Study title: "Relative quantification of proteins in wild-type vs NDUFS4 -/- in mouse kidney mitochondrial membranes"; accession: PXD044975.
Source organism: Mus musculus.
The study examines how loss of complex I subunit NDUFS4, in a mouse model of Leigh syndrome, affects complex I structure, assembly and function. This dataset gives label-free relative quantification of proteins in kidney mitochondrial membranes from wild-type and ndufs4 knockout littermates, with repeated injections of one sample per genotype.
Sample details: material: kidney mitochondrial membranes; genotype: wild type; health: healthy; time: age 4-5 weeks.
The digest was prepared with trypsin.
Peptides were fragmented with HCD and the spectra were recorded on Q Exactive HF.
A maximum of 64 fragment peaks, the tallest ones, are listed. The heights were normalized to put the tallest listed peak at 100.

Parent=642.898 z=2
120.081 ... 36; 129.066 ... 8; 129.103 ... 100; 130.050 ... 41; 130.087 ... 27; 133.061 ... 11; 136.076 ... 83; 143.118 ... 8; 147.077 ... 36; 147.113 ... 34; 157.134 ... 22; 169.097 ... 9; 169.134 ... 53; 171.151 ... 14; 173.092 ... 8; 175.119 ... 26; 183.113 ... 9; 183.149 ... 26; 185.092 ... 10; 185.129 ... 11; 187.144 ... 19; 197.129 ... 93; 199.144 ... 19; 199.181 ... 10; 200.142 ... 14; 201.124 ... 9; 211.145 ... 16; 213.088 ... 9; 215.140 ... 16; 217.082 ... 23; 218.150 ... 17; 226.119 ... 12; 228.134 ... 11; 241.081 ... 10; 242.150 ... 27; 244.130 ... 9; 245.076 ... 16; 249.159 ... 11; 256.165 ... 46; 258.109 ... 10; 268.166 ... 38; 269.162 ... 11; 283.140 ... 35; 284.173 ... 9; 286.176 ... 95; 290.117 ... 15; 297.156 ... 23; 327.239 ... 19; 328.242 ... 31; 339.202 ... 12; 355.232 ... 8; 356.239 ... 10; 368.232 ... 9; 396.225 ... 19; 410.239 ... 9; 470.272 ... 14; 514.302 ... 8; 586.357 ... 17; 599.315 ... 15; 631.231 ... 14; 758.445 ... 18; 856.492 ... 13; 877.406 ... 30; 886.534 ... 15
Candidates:
1. ITALKDQLLAAK, 0.99
Modifications: none | Calculated monoisotopic mass: 1283.7813 Da | Protein: Spectrin alpha chain, non-erythrocytic 1 (Sptan1, P16546) | Location: 2036-2047 | Species: Mus musculus | Termini: one end was not made by the enzyme
Fragment matches: y1 147.113, y2 218.150, y7 758.445, y8 886.534, y11^2 586.357, b2 215.140, b3 286.176, y1-H2O 129.103, y1-NH3 130.087, y2-NH3 201.124, b2-H2O 197.129, b3-H2O 268.166, a2 187.144, int(LAA) 256.165, int(QLL) 355.232